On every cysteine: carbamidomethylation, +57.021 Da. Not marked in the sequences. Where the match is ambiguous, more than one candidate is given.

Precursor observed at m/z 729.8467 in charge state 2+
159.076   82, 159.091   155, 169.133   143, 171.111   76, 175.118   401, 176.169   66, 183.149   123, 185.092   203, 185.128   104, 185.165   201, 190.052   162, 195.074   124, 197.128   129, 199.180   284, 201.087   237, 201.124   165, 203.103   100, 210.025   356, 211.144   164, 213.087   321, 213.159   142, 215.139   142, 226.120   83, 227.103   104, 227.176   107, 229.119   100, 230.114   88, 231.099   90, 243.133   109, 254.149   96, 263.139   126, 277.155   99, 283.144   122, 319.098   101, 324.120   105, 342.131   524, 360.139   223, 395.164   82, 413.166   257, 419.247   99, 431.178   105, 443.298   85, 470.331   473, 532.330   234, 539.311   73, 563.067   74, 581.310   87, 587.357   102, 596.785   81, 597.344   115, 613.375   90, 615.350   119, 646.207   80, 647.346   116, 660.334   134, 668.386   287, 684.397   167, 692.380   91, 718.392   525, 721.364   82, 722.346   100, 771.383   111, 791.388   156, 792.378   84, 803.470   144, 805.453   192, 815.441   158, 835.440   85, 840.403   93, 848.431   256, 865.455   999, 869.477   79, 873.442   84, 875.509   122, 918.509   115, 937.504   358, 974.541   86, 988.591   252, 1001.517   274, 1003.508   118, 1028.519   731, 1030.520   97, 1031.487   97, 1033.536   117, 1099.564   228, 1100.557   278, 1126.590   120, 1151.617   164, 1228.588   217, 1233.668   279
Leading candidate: ETEAYFADLIMR - very strong
Modifications: none
Molecular formula: C65H99N15O21S
Theoretical neutral mass: 1457.6861 Da
Intensity explained: 35%
Bonds covered: 9 of 11
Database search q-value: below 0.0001
Source protein: S1 RNA-binding domain-containing protein 1 (Srbd1, A0A9J7GYE9)
Measured neutral mass: 1457.679 Da
Fragment ions:
* 175.12 = y1
* 419.25 = y3
* 532.33 = y4
* 647.35 = y5
* 718.39 = y6
* 865.46 = y7
* 1028.52 = y8
* 1099.56 = y9
* 1228.59 = y10
* 231.10 = b2
* 360.14 = b3
* 431.18 = b4
* 848.43 = y7-NH3
* 213.09 = b2-H2O
* 342.13 = b3-H2O
* 413.17 = b4-H2O
* 203.10 = a2

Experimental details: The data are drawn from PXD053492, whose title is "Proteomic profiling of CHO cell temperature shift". This one is from Cricetulus griseus. Recorded for this sample: strain: CHO-K1 (monoclonal antibody producing); material: cells; medium: SFM-II; treatment: 37 °C (no shift). Enzyme used for proteolysis: trypsin. The peptide ions were fragmented by HCD; the mass spectrometer was Orbitrap Eclipse.